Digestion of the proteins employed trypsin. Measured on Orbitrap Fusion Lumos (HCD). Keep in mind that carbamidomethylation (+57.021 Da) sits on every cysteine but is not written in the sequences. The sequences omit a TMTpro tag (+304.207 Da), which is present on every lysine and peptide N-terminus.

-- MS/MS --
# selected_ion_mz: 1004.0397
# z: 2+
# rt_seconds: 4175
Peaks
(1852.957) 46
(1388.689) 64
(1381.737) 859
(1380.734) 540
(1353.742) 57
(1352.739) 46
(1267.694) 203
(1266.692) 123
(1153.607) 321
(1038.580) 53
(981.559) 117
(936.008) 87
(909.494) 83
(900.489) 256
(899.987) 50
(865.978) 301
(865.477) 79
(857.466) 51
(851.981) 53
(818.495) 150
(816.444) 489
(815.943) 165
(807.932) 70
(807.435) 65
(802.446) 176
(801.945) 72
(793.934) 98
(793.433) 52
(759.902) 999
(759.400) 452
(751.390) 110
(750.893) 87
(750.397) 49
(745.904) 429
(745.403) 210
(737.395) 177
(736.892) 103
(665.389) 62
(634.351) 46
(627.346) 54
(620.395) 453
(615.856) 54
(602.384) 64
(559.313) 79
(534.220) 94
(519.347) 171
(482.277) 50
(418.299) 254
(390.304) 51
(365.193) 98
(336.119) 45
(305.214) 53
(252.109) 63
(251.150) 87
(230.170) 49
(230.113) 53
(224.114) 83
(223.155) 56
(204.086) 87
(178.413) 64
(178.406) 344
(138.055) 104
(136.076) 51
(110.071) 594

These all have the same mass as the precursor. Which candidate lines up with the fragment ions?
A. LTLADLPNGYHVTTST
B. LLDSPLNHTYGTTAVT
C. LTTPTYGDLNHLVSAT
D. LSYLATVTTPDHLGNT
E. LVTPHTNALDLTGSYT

C, LTTPTYGDLNHLVSAT.

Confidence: 99%
Identified fragments: {"627.346": "y6+", "418.299": "b1+", "519.347": "b2+", "620.395": "b3+", "818.495": "b5+", "981.559": "b6+", "1038.580": "b7+", "1153.607": "b8+", "1266.692": "b9+", "1380.734": "b10+", "759.400": "b11++", "815.943": "b12++", "865.477": "b13++", "602.384": "b3-H2O+", "750.397": "b11-H2O++", "750.893": "b11-NH3++", "807.435": "b12-NH3++", "899.987": "b14-H2O++", "390.304": "a1+", "1352.739": "a10+", "223.155": "internal HL-CO", "224.114": "internal NH-CO", "251.150": "internal HL", "252.109": "internal NH", "336.119": "internal YGD", "365.193": "internal LNH", "534.220": "internal PTYGD", "110.071": "immonium H", "136.076": "immonium Y", "305.214": "tag ion", "751.390": "b11-NH3++ M+1", "807.932": "b12-NH3++ M+1", "1353.742": "a10+ M+1", "1381.737": "b10+ M+1"}